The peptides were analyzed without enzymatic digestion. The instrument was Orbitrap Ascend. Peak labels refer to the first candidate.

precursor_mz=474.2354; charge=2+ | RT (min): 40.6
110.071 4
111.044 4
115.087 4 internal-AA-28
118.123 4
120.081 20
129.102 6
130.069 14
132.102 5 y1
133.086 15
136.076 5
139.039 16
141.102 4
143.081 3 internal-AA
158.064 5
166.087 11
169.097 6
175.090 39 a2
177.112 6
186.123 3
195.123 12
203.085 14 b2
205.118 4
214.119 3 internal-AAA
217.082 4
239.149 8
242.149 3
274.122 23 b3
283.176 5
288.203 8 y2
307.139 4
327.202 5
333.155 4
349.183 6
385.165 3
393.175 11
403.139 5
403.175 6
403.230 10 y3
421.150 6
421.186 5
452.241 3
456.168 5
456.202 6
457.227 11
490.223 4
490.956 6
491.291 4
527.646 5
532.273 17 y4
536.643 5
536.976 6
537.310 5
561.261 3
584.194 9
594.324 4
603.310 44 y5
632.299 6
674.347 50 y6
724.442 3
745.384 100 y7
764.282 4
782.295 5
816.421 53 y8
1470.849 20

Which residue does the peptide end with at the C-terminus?
Leucine or isoleucine, symbol L/I.

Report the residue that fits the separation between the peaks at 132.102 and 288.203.
Between the peaks lies a gap of 156.101, matching arginine (R), for which the residue mass is 156.101.

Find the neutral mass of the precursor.
Result 946.456 Da; calc: (m/z − 1.00728) × 2.

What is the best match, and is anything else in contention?
MAAAAEDRL
Reliability: confident
Lower-ranked matches: none found